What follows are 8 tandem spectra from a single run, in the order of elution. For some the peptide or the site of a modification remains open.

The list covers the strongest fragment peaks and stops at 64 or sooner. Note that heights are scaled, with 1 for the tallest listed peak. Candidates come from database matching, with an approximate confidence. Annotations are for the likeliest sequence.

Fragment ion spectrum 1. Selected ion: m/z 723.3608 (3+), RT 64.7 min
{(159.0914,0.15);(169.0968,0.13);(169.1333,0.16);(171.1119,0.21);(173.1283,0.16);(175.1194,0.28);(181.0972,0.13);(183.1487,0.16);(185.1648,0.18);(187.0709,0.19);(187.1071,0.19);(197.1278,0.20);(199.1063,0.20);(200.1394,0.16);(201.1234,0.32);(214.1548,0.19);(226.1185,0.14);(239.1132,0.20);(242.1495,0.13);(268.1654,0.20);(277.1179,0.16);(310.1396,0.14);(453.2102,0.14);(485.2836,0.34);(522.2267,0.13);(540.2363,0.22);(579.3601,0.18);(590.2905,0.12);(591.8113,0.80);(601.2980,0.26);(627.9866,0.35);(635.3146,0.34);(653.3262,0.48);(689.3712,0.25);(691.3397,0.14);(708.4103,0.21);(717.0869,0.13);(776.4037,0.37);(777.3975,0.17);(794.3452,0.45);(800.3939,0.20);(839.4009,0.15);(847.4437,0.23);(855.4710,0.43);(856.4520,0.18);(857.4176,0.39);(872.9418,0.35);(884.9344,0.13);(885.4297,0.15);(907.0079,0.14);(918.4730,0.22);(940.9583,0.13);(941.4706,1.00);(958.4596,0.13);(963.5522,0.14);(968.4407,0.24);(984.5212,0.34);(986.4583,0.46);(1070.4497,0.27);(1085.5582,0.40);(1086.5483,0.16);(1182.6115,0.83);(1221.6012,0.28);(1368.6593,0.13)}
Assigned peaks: 579.3601: y4, 708.4103: y5, 855.4710: y6, 984.5212: y7, 1085.5582: y8, 1182.6115: y9, 591.8113: y9²⁺, 1368.6593: y11, 239.1132: b2, 453.2102: b4, 540.2363: b5, 653.3262: b6, 800.3939: b7, 857.4176: b8, 986.4583: b9, 200.1394: y3-NH3²⁺, 522.2267: b5-H2O, 635.3146: b6-H2O, 839.4009: b8-H2O, 968.4407: b9-H2O, 958.4596: a9
Ranking:
  HTDVSLFGEPTEFEYLRK, 0.99
Precursor error: +0.9 ppm
Share of listed intensity explained: 41%
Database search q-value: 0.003
Stretches of unproven order: H1-T2, D3-V4, Y15-K18

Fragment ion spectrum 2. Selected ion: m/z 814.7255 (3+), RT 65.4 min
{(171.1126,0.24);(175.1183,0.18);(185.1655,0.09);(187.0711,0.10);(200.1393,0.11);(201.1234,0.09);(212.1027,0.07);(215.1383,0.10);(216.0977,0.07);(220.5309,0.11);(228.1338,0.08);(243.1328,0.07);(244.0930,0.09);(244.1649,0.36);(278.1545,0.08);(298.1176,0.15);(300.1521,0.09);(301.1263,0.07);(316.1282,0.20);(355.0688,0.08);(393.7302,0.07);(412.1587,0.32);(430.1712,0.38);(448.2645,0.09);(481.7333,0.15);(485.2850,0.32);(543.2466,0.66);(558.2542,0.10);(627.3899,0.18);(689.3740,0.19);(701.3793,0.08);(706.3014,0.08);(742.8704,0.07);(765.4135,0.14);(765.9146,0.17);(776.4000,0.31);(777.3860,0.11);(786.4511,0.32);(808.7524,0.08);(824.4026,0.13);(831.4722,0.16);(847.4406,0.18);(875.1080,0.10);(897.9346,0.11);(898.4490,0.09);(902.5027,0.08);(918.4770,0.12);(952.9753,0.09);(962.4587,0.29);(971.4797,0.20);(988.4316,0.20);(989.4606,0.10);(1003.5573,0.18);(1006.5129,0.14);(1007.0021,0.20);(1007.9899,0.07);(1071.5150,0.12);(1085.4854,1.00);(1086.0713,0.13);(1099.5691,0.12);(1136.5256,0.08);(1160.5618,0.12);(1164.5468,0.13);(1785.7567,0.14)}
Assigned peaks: 278.1545: y2, 448.2645: y4, 786.4511: y8, 393.7302: y8²⁺, 742.8704: y14²⁺, 824.4026: y15²⁺, 897.9346: y16²⁺, 971.4797: y17²⁺, 1007.0021: y18²⁺, 1071.5150: y19²⁺, 1164.5468: y21²⁺, 171.1126: b2, 300.1521: b3, 962.4587: y17-H2O²⁺
Ranking:
  LGEEAFFYHSNCKEPGIAGLMK via the M+1 peak, 0.99
Share of listed intensity explained: 20%
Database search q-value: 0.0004
Stretches of unproven order: H9-E14, P15-A18, G19-L20, M21-K22

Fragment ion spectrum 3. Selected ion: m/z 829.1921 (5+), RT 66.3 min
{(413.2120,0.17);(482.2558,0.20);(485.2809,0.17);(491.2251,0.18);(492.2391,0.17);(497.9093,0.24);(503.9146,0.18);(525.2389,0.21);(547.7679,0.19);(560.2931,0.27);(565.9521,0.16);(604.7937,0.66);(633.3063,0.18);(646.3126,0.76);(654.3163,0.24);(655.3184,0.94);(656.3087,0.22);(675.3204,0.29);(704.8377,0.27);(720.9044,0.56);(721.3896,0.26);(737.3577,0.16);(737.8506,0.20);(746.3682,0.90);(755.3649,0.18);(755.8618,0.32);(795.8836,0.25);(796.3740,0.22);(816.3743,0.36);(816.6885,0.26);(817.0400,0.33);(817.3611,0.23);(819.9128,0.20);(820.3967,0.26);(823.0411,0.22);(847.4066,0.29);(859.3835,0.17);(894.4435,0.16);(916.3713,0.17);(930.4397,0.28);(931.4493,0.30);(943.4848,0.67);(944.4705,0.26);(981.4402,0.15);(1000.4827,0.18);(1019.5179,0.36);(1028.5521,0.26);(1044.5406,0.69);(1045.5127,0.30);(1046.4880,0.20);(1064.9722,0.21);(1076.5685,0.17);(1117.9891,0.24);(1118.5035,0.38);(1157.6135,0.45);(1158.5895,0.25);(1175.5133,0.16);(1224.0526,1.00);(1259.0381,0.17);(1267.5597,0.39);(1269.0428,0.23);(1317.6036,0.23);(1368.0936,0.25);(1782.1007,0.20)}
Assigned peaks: 560.2931: y5, 675.3204: y6, 1117.9891: y22²⁺, 1175.5133: y23²⁺, 1224.0526: y24²⁺, 816.3743: y24³⁺, 1267.5597: y25²⁺, 981.4402: b9, 491.2251: b9²⁺, 547.7679: b10²⁺, 604.7937: b11²⁺, 655.3184: b12²⁺, 704.8377: b13²⁺, 755.3649: b14²⁺, 503.9146: b14³⁺, 565.9521: b16³⁺, 847.4066: b26³⁺, 1259.0381: y25-NH3²⁺, 646.3126: b12-H2O²⁺, 746.3682: b14-H2O²⁺, 795.8836: b15-H2O²⁺, 492.2391: internal-YLNT, 755.8618: b14²⁺ 13C
Ranking:
  TNHIGHTGYLNTVTVSPDGSLCASGGKD[Dehydrated]GQAM[Oxidation]LWDLNEGK, 0.10
  TNHIGHTGYLNTVTVSPDGSLCAS[Dehydrated]GGKDGQAM[Oxidation]LWDLNEGK, 0.10
  TNHIGHTGYLNTVTVSPDGS[Dehydrated]LCASGGKDGQAM[Oxidation]LWDLNEGK, 0.10
  something else, 0.70
Too few site-determining ions to place the modification firmly.

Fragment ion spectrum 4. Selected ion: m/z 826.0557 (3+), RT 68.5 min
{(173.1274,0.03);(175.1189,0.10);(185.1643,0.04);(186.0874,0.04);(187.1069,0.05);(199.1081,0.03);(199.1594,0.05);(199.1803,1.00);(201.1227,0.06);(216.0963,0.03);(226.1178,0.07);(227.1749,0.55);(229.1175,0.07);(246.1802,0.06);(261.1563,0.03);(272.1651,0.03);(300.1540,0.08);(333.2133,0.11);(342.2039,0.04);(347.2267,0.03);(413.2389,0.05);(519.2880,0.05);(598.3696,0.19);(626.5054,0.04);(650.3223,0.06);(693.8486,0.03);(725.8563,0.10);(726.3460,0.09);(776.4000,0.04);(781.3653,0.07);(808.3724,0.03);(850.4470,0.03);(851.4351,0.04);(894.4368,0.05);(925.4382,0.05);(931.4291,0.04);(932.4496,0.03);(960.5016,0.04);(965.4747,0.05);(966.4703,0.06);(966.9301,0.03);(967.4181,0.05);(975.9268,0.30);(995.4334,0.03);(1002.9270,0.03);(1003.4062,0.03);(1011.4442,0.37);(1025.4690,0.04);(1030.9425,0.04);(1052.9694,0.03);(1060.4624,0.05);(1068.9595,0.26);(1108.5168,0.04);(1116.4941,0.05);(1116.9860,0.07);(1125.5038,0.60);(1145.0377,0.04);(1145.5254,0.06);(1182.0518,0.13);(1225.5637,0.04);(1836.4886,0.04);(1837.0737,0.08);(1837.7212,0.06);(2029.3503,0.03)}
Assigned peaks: 246.1802: y2, 333.2133: y3, 519.2880: y4, 925.4382: y8, 975.9268: y18²⁺, 1011.4442: y19²⁺, 1068.9595: y20²⁺, 1125.5038: y21²⁺, 1182.0518: y22²⁺, 227.1749: b2, 966.9301: y18-H2O²⁺, 967.4181: y18-NH3²⁺, 1002.9270: y19-NH3²⁺, 1060.4624: y20-NH3²⁺, 1116.4941: y21-H2O²⁺, 1116.9860: y21-NH3²⁺, 199.1803: a2, 186.0874: internal-GQ, 187.1069: internal-SV, 201.1227: internal-LD-CO, 229.1175: internal-LD, 300.1540: internal-LDA, 342.2039: internal-LLD, 413.2389: internal-LLDA
Ranking:
  ILLDAPCS[Dehydrated]GM[Oxidation]GQRPNMACTWSVK, 0.25
  ILLDAPCS[Dehydrated]GMGQRPNM[Oxidation]ACTWSVK, 0.05
  something else, 0.70
Too few site-determining ions to place the modification firmly.

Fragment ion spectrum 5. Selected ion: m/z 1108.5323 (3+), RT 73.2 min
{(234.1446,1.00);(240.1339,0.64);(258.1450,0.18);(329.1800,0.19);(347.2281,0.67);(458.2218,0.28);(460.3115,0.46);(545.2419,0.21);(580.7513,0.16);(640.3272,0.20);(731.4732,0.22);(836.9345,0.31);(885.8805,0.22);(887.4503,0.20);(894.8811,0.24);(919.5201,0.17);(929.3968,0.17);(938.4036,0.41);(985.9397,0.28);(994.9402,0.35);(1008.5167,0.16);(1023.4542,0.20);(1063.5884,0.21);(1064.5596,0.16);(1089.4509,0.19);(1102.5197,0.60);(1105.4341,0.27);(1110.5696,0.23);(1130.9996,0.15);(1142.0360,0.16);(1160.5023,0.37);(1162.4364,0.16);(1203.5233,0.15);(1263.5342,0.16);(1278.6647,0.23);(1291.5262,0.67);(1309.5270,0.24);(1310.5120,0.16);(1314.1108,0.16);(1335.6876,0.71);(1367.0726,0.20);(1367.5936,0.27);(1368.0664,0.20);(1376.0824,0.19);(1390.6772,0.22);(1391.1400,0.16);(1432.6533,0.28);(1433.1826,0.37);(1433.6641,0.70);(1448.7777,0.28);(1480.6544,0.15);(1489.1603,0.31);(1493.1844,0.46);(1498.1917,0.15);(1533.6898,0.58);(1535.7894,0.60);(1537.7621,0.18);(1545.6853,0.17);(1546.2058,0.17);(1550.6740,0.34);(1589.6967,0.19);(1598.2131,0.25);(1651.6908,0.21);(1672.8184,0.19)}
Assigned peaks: 234.1446: y2, 347.2281: y3, 460.3115: y4, 731.4732: y7, 919.5201: y9, 1063.5884: y11, 1278.6647: y14, 1335.6876: y15, 1448.7777: y16, 1535.7894: y17, 836.9345: y18²⁺, 887.4503: y19²⁺, 1533.6898: y31²⁺, 1598.2131: y32²⁺, 258.1450: b2, 1105.4341: b10, 1162.4364: b11, 1309.5270: b12, 1550.6740: b14, 1651.6908: b15, 894.8811: b16²⁺, 938.4036: b17²⁺, 994.9402: b18²⁺, 1023.4542: b19²⁺, 1130.9996: b22²⁺, 1376.0824: b28²⁺, 1432.6533: b29²⁺, 1489.1603: b30²⁺, 1589.6967: y32-NH3²⁺, 240.1339: b2-H2O, 1291.5262: b12-H2O, 885.8805: b16-H2O²⁺, 929.3968: b17-H2O²⁺, 985.9397: b18-H2O²⁺, 1367.0726: b28-H2O²⁺, 1367.5936: b28-NH3²⁺, 1480.6544: b30-NH3²⁺, 1102.5197: p-H2O³⁺
Ranking:
  KESESCD[Dehydrated]CLQGFQLTHSLGGGTGSGMGTLLISK, 0.20
  KESES[Dehydrated]CDCLQGFQLTHSLGGGTGSGMGTLLISK, 0.20
  KES[Dehydrated]ESCDCLQGFQLTHSLGGGTGSGMGTLLISK, 0.20
  KESE[Dehydrated]SCDCLQGFQLTHSLGGGTGSGMGTLLISK, 0.20
  something else, 0.20
Too few site-determining ions to place the modification firmly.

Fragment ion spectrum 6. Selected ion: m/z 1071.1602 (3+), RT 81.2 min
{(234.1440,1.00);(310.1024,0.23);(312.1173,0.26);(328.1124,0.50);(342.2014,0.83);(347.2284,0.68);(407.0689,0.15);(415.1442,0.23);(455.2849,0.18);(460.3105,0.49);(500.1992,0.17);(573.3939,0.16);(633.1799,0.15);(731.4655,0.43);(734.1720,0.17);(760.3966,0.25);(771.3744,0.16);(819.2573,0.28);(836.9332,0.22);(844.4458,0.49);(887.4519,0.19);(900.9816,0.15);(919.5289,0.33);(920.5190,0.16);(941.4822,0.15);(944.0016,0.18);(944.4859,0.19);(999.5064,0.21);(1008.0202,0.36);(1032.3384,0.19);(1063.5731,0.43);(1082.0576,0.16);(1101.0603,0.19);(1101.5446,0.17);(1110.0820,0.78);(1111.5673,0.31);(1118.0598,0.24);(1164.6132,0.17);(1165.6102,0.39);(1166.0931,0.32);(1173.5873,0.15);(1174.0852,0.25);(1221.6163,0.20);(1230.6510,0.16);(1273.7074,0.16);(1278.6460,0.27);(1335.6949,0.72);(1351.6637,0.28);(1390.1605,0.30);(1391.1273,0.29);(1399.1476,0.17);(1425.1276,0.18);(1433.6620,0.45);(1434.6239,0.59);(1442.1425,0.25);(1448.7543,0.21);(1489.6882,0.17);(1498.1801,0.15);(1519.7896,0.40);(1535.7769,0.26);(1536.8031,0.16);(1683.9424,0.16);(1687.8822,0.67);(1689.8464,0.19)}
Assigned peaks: 234.1440: y2, 347.2284: y3, 460.3105: y4, 573.3939: y5, 731.4655: y7, 919.5289: y9, 1063.5731: y11, 1164.6132: y12, 1278.6460: y14, 1335.6949: y15, 1448.7543: y16, 1535.7769: y17, 1118.0598: y23²⁺, 1399.1476: y28²⁺, 1433.6620: y29²⁺, 1498.1801: y30²⁺, 415.1442: b4, 633.1799: b6, 1489.6882: b30²⁺, 1173.5873: y24-NH3²⁺, 1390.1605: y28-H2O²⁺, 328.1124: b3-H2O, 1174.0852: y24-NH3²⁺ 13C
Ranking:
  ESES[Dehydrated]CDCLQGFQLTH[Oxidation]SLGGGTGSGMGTLLISK, 0.40
  something else, 0.60

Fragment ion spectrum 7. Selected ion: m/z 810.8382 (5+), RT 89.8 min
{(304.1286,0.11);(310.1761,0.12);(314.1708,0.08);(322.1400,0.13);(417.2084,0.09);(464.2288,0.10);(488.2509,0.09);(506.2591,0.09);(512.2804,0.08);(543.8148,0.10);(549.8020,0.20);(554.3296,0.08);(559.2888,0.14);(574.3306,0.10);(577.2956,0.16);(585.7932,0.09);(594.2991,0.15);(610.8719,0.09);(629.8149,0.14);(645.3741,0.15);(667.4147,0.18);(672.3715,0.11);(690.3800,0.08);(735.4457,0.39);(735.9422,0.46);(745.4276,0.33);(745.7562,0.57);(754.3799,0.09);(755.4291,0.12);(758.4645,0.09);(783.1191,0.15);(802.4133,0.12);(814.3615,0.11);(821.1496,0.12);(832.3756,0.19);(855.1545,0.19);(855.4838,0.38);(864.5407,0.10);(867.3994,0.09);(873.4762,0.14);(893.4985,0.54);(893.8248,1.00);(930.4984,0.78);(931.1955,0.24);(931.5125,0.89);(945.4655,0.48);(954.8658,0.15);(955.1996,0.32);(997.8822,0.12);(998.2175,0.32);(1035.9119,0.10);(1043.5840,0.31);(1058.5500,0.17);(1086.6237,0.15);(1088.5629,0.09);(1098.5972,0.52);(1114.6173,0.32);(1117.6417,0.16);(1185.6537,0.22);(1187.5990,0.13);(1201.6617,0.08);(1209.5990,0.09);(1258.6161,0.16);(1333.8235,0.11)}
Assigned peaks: 310.1761: y2, 735.4457: y12²⁺, 1117.6417: y19²⁺, 745.4276: y19³⁺, 783.1191: y20³⁺, 855.1545: y22³⁺, 893.4985: y23³⁺, 931.1955: y24³⁺, 954.8658: y25³⁺, 997.8822: y26³⁺, 832.3756: b9, 945.4655: b10, 1058.5500: b11, 1187.5990: b12, 594.2991: b12²⁺, 1258.6161: b13, 629.8149: b13²⁺, 506.2591: y4-H2O, 1114.6173: y9-NH3, 814.3615: b9-H2O, 464.2288: b10-H2O²⁺, 585.7932: b12-NH3²⁺, 314.1708: internal-LEA, 735.9422: y12²⁺ 13C, 745.7562: y19³⁺ 13C, 855.4838: y22³⁺ 13C, 955.1996: y25³⁺ 13C, 998.2175: y26³⁺ 13C
Ranking:
  KDGNASGTTLLEALDCILPPTRPTDKPLRLPLQDVYK via the M+1 peak, 0.85
  something else, 0.15
Share of listed intensity explained: 48%
Stretches of unproven order: K1-T9, C16-I17, P19-D25, K26-V35, Y36-K37

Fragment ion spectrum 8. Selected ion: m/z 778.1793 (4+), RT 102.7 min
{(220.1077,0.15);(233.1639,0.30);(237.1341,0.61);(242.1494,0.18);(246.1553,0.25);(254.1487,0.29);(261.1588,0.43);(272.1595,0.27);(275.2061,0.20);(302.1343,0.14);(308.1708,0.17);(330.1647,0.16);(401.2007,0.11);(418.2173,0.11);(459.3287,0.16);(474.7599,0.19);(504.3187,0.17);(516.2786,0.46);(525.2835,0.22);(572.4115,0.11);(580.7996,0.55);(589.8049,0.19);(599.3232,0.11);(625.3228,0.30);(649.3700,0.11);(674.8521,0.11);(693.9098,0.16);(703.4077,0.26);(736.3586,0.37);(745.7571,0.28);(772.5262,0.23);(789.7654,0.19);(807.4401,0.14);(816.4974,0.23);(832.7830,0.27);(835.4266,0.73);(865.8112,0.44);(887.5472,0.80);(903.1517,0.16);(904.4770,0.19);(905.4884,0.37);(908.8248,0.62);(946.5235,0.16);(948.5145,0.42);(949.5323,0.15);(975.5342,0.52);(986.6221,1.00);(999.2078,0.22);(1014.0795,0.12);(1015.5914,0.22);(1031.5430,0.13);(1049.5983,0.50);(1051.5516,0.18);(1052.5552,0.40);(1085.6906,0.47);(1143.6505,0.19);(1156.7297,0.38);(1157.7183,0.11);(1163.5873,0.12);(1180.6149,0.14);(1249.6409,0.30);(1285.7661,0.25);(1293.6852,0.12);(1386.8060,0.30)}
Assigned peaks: 246.1553: y2, 703.4077: y6, 816.4974: y7, 887.5472: y8, 1015.5914: y9, 1143.6505: y10, 789.7654: y21³⁺, 832.7830: y22³⁺, 865.8112: y23³⁺, 908.8248: y24³⁺, 946.5235: y25³⁺, 975.5342: y26³⁺, 999.2078: y27³⁺, 272.1595: b3, 254.1487: b3-H2O, 330.1647: internal-SLE, 401.2007: internal-ASLE
Ranking:
  IASLEVENQSLRGVVQELQQAISKLEAR via the M+1 peak, 0.75
  IASLEVENQSLRGVVQ[Deamidated]ELQQAISKLEAR, 0.10
  something else, 0.15

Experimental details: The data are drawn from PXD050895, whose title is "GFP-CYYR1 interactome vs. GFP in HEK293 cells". Sample: Homo sapiens. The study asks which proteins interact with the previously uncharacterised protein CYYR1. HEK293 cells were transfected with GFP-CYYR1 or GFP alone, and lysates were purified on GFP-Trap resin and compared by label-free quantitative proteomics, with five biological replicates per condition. Sample details: strain: HEK293; material: cell lysate; extract: GFP-Trap affinity pull-down. Proteolysis: trypsin. Instrument used: Q Exactive HF-X. Fragmentation used: HCD.